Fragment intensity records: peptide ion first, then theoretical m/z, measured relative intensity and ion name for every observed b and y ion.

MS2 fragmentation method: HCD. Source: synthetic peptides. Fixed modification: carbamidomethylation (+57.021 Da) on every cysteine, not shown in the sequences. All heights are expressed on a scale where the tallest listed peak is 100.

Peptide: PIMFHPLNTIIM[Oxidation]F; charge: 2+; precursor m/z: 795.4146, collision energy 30
166.0863 3 y1
211.1441 20 b2
313.1216 100 y2
342.1846 9 b3
426.2057 27 y3
475.7495 7 b8++
489.2530 8 b4
526.2733 58 b9++
582.8154 20 b10++
626.3119 45 b5
639.3574 6 b11++
712.8751 3 b12++
723.3647 3 b6
836.4487 7 b7
950.4917 12 b8
964.5172 4 y8
1051.5393 30 b9
1101.5762 2 y9
1164.6234 46 b10
1248.6445 2 y10
1277.7075 39 b11
1379.6851 4 y11
1424.7429 2 b12

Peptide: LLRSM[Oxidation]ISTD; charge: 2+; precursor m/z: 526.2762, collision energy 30
134.0448 17 y1
227.1754 5 b2
235.0925 85 y2
309.1756 24 b5++
322.1245 13 y3
365.7177 14 b6++
383.2765 8 b3
409.2336 36 b7++
435.2086 2 y4
459.7575 9 b8++
470.3085 2 b4
617.3439 47 b5
730.4280 100 b6
817.4600 71 b7
825.3771 12 y7
918.5077 9 b8
938.4612 5 y8

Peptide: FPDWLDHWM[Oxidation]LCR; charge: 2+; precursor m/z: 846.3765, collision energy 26
175.1190 14 y1
245.1284 11 b2
335.1496 11 y2
360.1554 20 b3
448.2337 13 y3
459.7073 1 y6++
517.2208 3 y7++
546.2347 21 b4
573.7628 1 y8++
595.2690 16 y4
659.3188 18 b5
666.8024 87 y9++
724.3159 68 y10++
772.8423 100 y11++
774.3457 49 b6
781.3484 32 y5
911.4046 26 b7
918.4073 57 y6
1033.4342 50 y7
1097.4839 12 b8
1146.5183 26 y8
1244.5193 5 b9
1332.5977 11 y9
1357.6034 3 b10
1447.6245 12 y10
1517.6340 5 b11

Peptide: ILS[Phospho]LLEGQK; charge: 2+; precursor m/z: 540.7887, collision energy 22
147.1128 7 y1
227.1754 50 b2
332.1928 14 y3
394.1738 9 b3
461.2354 19 y4
484.2466 16 y8++
574.3195 21 y5
620.3419 5 b5
687.4036 10 y6
854.4019 100 y7
967.4860 20 y8

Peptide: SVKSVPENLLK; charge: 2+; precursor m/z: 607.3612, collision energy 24
147.1128 6 y1
187.1077 6 b2
260.1969 5 y2
315.2027 10 b3
373.2809 1 y3
402.2347 10 b4
421.2243 2 b8++
477.7664 4 b9++
487.3239 4 y4
501.3031 21 b5
514.3110 100 y9++
563.8452 4 y10++
598.3559 16 b6
616.3665 1 y5
713.4192 67 y6
727.3985 2 b7
812.4876 16 y7
841.4414 4 b8
899.5197 58 y8
954.5255 5 b9
1027.6146 15 y9
1067.6095 5 b10

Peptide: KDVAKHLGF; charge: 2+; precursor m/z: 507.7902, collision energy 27
166.0863 16 y1
223.1077 25 y2
244.1292 27 b2
336.1918 20 y3
340.1979 4 b6++
343.1976 18 b3
386.2292 6 y7++
396.7400 98 b7++
414.2347 16 b4
425.2507 53 b8++
443.7427 16 y8++
473.2507 53 y4
542.3297 31 b5
601.3456 24 y5
672.3828 45 y6
679.3886 20 b6
771.4512 57 y7
792.4727 16 b7
849.4941 2 b8
886.4781 100 y8

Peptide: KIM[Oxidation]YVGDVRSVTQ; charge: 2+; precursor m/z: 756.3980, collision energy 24
683.3634 33 b12++
689.3940 100 y6
823.4019 67 b7
861.4424 67 y8

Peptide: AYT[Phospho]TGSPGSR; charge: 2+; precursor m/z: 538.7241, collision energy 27
175.1190 8 y1
235.1077 40 b2
331.1668 10 y7++
416.1217 18 b3
416.2252 51 y4
503.2572 24 y5
560.2787 100 y6
661.3264 64 y7
842.3404 35 y8

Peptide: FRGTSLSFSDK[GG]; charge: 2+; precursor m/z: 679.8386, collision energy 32
261.1557 100 y1
304.1768 9 b2
361.1983 2 b3
375.2007 1 b7++
376.1827 55 y2
462.2459 7 b4
463.2147 42 y3
492.2509 2 b9++
549.2780 13 b5
610.2831 12 y4
662.3621 40 b6
697.3151 10 y5
749.3940 48 b7
810.3992 1 y6
896.4625 54 b8
983.4945 39 b9
998.4789 1 y8
1055.5004 1 y9
1098.5215 85 b10

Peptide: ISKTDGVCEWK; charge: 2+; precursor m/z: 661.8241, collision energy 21
147.1128 10 y1
201.1234 10 b2
329.2183 20 b3
333.1921 38 y2
430.2660 14 b4
495.7317 3 b9++
545.2930 28 b5
561.7661 100 y9++
605.2820 87 y10++
622.2654 14 y4
701.3828 5 b7
721.3338 3 y5
778.3552 29 y6
893.3822 23 y7
990.4561 22 b9
994.4299 65 y8
1122.5248 13 y9
1176.5354 8 b10
1209.5569 3 y10

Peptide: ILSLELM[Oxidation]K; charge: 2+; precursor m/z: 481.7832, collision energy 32
147.1128 8 y1
227.1754 45 b2
294.1482 18 y2
314.2074 5 b3
407.2323 16 y3
425.2411 4 y7++
536.2748 14 y4
649.3589 11 y5
736.3909 100 y6
849.4750 29 y7

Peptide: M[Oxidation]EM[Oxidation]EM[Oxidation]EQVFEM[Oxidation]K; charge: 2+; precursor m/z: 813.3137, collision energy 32
147.1128 18 y1
277.0853 63 b2
294.1482 73 y2
423.1908 33 y3
424.1207 32 b3
553.1633 25 b4
570.2592 100 y4
669.3276 32 y5
675.2747 6 y10++
700.1987 9 b5
797.3862 14 y6
829.2413 9 b6
926.4288 26 y7
957.2998 13 b7
1056.3683 10 b8
1073.4642 15 y8
1202.5068 17 y9
1349.5422 5 y10

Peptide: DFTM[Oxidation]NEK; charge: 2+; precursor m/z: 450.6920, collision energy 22
147.1128 3 y1
263.1026 23 b2
276.1554 2 y2
319.6443 6 y5++
364.1503 3 b3
390.1983 6 y3
393.1786 9 y6++
537.2337 16 y4
638.2814 100 y5

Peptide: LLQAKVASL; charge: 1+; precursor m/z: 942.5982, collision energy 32
219.1339 2 y2
227.1754 18 b2
355.2340 82 b3
426.2711 55 b4
517.3344 26 y5
554.3661 26 b5
588.3715 15 y6
653.4344 100 b6
716.4301 7 y7
724.4716 52 b7
811.5036 18 b8
829.5142 3 y8